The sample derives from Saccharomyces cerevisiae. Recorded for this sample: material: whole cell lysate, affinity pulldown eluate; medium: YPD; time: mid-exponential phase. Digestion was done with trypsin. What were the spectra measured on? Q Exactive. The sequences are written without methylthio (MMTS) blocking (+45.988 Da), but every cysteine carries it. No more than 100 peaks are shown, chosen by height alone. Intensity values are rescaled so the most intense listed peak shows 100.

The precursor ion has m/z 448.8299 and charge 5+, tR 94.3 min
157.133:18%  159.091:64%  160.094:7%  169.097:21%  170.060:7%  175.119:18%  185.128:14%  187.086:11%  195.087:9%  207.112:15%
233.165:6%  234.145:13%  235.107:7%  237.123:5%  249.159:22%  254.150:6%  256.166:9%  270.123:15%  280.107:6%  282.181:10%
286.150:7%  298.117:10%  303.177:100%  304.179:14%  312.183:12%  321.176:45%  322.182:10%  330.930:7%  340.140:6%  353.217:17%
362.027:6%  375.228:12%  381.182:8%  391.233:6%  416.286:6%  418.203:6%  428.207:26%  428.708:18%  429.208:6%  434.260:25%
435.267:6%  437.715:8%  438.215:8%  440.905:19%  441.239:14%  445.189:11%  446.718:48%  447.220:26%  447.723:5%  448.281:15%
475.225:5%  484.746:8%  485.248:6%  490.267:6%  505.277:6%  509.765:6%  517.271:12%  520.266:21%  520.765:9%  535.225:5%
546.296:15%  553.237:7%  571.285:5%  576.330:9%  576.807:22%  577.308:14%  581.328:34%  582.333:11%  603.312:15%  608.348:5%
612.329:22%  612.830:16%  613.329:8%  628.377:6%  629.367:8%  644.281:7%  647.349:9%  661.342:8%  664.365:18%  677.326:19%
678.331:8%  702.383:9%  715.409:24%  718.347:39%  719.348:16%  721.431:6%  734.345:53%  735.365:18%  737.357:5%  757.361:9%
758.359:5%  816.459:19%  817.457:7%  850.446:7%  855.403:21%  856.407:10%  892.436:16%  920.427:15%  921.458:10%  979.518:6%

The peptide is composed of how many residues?
Number of residues: 19.

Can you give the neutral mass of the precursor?
Using (m/z − 1.00728) × 5, the mass is 2239.113 Da.

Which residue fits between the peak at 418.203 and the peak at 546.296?
The match is lysine (K): gap 128.093, residue mass 128.095.

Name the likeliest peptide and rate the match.
YLREDGWPALAIHGDKDQR (secure)

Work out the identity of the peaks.
157.13 is int AL-CO | 159.09 is Imm-W | 160.09 is Imm-W isotope | 169.10 is int PA | 175.12 is y_1 | 185.13 is int AL | 195.09 is int HG | 249.16 is a_2 | 256.17 is int ALA | 282.18 is int PAL | 286.15 is y_2-NH3 | 303.18 is y_2 | 304.18 is y_2 isotope | 353.22 is int PALA | 418.20 is y_3 | 428.21 is y_7++ | 428.71 is y_7++ isotope | 429.21 is y_7++ 2nd isotope | 440.91 is y_12+++ | 441.24 is y_12+++ isotope | 484.75 is y_8++ | 485.25 is y_8++ isotope | 520.27 is y_9++ | 520.77 is y_9++ isotope | 546.30 is y_4 | 576.81 is y_10++ | 577.31 is y_10++ isotope | 612.33 is y_11++ | 612.83 is y_11++ isotope | 613.33 is y_11++ 2nd isotope | 677.33 is b_5 | 678.33 is b_5 isotope | 718.35 is y_6 | 719.35 is y_6 isotope | 734.35 is b_6 | 855.40 is y_7 | 856.41 is y_7 isotope | 892.44 is a_7 | 920.43 is b_7

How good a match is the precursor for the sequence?
Against the calculated m/z of 448.8300, the error is -0.1 ppm.

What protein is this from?
ATP-dependent RNA helicase DBP2 (DBP2, P24783), residues 379 to 397.